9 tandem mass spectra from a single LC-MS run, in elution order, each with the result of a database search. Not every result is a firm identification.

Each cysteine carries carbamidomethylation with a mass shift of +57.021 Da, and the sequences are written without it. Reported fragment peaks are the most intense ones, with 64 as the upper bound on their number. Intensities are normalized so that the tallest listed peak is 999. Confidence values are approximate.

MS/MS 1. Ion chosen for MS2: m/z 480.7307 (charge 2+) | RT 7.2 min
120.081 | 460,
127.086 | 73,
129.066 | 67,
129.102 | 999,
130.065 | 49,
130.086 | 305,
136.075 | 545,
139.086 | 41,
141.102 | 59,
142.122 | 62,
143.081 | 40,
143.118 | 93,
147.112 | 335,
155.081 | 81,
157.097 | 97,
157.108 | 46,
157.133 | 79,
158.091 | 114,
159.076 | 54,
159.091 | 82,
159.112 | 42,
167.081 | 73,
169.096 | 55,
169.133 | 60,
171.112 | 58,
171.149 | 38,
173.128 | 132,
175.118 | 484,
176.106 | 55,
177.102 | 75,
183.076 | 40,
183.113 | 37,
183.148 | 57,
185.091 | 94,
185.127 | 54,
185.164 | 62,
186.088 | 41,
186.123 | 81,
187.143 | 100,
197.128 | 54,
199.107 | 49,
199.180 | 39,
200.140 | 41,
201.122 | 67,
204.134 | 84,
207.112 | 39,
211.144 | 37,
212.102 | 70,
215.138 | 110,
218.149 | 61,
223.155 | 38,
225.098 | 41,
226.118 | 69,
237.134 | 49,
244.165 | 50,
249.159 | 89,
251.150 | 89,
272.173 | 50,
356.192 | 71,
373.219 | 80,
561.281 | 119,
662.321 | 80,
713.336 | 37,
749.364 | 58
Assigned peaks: 157.108 (y1-H2O), 158.091 (y1-NH3), 175.118 (y1), 212.102 (b3), 356.192 (y3-NH3), 373.219 (y3), 561.281 (y5), 662.321 (y6), 749.364 (y7)
Plausible peptides:
1. GGPSTGMPTR (prob. 0.75)

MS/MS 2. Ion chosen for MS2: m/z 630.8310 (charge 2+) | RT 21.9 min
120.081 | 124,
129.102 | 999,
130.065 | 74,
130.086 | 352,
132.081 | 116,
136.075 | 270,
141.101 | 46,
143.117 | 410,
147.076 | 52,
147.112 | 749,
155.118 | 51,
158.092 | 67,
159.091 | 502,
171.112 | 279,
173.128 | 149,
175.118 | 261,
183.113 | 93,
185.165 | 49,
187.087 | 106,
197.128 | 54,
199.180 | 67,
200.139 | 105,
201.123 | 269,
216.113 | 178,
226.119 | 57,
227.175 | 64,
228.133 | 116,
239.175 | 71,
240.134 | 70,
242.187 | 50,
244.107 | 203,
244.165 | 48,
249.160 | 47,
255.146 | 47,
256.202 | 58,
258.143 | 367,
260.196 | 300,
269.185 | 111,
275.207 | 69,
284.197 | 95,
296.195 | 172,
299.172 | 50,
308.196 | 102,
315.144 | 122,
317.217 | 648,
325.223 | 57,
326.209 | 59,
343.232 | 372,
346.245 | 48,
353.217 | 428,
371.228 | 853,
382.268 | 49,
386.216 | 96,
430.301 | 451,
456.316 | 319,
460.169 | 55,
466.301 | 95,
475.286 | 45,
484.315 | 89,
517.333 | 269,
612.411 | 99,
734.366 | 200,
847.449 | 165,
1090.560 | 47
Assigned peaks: 129.102 (y1-H2O), 130.086 (y1-NH3), 143.117 (a2), 147.112 (y1), 159.091 (imm(W)), 171.112 (b2), 200.139 (a3), 228.133 (b3), 240.134 (LGS-H2O internal), 258.143 (LGS internal), 275.207 (y2), 315.144 (AGW internal), 346.245 (y3), 475.286 (y4), 734.366 (y7), 847.449 (y8), 1090.560 (y10)
Plausible peptides:
1. VAGWLGSDEAKK (prob. 0.95)
Chemical formula: C56H89N15O18
Explained intensity: 38%

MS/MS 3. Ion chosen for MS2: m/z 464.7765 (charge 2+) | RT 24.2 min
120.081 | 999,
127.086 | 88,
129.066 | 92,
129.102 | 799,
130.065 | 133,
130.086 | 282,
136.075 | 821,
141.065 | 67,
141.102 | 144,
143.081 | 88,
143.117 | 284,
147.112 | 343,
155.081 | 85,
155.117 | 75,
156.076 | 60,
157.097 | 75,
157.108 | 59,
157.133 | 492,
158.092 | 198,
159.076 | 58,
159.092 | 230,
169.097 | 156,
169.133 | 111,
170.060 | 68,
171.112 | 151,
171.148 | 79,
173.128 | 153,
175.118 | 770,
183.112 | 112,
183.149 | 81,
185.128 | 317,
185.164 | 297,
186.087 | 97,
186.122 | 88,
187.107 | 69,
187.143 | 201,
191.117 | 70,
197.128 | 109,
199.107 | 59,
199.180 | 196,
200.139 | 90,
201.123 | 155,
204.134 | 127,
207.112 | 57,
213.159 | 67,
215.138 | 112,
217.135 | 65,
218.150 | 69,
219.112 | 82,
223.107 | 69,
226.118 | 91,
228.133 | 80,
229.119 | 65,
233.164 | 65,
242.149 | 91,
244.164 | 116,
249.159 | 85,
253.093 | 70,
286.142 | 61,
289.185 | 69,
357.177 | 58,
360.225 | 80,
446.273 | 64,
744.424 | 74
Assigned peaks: 129.102 (y1-H2O), 130.086 (y1-NH3), 147.112 (y1), 157.133 (a2), 185.128 (b2), 200.139 (y2-H2O), 201.123 (y2-NH3), 218.150 (y2), 289.185 (y3), 360.225 (y4), 744.424 (y8)
Plausible peptides:
1. LAADVVAAAK (prob. 0.85)
Chemical formula: C41H73N11O13
Explained intensity: 26%

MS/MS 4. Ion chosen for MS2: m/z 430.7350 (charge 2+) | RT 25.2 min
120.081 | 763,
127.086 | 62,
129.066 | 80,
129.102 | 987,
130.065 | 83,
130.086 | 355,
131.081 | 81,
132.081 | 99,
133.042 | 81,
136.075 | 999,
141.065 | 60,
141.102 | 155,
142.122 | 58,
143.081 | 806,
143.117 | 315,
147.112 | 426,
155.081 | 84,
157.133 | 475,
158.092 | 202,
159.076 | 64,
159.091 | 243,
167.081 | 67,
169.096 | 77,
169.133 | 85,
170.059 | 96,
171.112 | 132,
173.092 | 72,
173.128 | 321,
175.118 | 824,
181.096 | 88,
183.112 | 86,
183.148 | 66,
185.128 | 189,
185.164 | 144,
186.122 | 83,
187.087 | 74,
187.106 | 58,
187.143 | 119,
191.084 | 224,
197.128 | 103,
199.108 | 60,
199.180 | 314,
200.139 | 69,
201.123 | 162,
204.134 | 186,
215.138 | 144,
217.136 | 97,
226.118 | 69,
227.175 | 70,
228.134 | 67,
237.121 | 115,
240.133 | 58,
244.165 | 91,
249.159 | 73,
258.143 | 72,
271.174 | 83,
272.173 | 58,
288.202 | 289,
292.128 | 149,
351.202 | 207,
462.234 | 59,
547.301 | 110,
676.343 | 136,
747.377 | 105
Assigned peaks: 157.133 (a2), 158.092 (y1-NH3), 175.118 (y1), 185.128 (b2), 271.174 (y2-NH3), 288.202 (y2), 547.301 (y4), 676.343 (y5), 747.377 (y6)
Plausible peptides:
1. LAEMQLR (prob. 0.75)

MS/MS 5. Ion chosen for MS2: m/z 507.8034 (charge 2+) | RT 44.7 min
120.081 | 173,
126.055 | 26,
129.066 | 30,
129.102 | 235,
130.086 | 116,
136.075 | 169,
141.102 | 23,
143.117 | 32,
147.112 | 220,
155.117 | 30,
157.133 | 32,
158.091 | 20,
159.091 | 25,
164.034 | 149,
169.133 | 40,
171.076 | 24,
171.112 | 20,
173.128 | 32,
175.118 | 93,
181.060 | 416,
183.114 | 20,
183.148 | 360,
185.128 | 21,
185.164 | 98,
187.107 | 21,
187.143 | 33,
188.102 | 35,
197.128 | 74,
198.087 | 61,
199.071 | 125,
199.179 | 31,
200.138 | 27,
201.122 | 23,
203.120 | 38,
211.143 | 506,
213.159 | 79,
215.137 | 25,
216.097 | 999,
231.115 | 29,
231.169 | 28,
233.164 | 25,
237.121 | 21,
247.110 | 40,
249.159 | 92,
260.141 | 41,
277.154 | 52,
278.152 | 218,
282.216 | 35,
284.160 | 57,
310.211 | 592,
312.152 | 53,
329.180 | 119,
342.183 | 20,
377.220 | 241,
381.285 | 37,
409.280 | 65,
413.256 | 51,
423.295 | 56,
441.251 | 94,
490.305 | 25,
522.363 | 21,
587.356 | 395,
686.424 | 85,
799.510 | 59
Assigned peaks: 129.102 (y1-H2O), 130.086 (y1-NH3), 147.112 (y1), 188.102 (a2), 198.087 (b2-H2O), 199.071 (b2-NH3), 216.097 (b2), 260.141 (y2-H2O), 278.152 (y2), 310.211 (IVP internal), 312.152 (b3-NH3), 329.180 (b3), 377.220 (y3), 409.280 (VPIV internal), 423.295 (IVPI internal), 441.251 (PIVM internal), 490.305 (y4), 587.356 (y5), 686.424 (y6), 799.510 (y7)
Plausible peptides:
1. SQIVPIVMK (prob. 0.99)
Chemical formula: C46H83N11O12S
Explained intensity: 54%

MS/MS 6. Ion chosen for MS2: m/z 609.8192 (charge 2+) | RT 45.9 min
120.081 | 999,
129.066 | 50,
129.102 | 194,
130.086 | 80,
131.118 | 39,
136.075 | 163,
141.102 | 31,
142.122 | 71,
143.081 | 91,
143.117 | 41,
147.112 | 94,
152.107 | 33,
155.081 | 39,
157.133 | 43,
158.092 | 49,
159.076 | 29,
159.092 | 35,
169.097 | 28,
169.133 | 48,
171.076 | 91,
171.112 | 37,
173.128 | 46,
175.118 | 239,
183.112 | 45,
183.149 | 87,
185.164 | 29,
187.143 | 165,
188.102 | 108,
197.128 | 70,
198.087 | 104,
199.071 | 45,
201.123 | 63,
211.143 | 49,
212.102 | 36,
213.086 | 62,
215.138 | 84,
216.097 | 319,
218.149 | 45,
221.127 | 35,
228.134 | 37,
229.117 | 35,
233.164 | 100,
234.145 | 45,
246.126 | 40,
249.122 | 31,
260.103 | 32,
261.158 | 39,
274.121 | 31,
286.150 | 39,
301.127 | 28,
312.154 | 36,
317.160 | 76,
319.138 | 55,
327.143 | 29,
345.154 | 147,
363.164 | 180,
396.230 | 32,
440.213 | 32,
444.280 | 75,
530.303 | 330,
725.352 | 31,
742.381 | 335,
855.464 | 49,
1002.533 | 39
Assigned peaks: 129.102 (y1-H2O), 130.086 (y1-NH3), 147.112 (y1), 187.143 (a2), 197.128 (b2-H2O), 215.138 (b2), 234.145 (y2), 444.280 (y4)
Plausible peptides:
1. LTLDATCPISK (prob. 0.55)

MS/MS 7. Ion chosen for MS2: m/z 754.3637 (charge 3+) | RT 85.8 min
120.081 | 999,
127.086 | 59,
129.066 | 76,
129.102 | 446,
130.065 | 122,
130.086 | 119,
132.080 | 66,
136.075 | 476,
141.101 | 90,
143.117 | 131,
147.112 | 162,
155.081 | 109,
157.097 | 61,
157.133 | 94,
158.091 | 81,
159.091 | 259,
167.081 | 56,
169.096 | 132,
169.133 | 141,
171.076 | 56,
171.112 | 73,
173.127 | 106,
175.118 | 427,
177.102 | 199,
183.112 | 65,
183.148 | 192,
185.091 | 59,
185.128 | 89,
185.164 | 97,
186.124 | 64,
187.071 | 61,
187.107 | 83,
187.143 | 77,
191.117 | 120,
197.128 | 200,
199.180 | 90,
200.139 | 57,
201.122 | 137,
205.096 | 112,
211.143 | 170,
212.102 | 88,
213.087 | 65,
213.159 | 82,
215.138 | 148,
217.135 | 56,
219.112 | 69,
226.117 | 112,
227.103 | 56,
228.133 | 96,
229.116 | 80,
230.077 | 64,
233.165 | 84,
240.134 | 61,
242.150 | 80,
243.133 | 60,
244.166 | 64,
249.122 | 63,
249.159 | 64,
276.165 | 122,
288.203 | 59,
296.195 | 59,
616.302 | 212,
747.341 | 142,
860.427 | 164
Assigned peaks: nothing assigned
Plausible peptides: no reliable match

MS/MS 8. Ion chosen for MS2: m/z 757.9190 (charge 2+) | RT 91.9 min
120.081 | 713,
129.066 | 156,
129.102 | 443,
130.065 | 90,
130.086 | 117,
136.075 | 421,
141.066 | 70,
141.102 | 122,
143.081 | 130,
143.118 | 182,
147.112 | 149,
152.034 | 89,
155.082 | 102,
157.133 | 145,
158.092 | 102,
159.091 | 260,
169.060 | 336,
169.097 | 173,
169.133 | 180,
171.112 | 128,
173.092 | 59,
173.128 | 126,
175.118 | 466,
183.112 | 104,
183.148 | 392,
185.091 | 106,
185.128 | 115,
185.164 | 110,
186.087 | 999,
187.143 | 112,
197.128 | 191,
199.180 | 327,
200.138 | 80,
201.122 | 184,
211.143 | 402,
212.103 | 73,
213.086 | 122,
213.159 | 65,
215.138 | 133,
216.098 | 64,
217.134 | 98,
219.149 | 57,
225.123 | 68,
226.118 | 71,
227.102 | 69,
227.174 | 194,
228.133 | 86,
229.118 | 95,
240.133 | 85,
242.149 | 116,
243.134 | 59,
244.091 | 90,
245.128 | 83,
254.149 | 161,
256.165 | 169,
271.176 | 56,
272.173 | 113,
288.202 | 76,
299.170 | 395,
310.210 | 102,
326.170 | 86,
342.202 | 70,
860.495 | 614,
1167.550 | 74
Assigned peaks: 120.081 (imm(F)), 158.092 (a2), 169.060 (b2-NH3), 175.118 (y1), 186.087 (b2), 271.176 (a3), 288.202 (y2), 299.170 (b3), 860.495 (y7)
Plausible peptides:
1. GQLLQDPFLNTLR (prob. 0.65)

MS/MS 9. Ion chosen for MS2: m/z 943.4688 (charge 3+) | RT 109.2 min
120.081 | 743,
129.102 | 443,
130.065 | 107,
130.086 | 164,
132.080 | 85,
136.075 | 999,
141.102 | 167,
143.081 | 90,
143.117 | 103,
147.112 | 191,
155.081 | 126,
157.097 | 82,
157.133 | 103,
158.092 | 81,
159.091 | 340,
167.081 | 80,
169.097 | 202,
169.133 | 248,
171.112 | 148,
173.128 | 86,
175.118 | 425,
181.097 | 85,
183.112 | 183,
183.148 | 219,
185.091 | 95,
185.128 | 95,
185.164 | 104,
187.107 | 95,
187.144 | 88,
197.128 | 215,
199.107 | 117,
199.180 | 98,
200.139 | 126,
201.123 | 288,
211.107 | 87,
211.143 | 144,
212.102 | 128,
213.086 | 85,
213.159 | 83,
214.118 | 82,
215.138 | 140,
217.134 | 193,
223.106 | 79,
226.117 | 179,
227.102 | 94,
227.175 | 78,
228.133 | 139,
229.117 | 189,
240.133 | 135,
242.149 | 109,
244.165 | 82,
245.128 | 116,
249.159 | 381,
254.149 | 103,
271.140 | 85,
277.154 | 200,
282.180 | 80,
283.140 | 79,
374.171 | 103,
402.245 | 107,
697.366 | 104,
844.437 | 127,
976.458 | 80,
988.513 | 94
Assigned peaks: nothing assigned
Plausible peptides: no reliable match

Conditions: Long-term metaproteomics, resolved with metagenomes, was combined with ex situ kinetic tests to study the ecophysiology of a nitrous oxide (N2O)-emitting wastewater treatment plant community across seasons. The aim was to find the environmental and operational triggers of nitrification imbalance that lead to N2O emissions. Runs are activated sludge biomass samples collected over time. Conditions of this sample: organism: wastewater treatment plant microbial community; extract: total protein, tryptic peptides. Proteolytic enzyme: trypsin. Fragment spectra were generated by HCD and measured on Q Exactive Plus.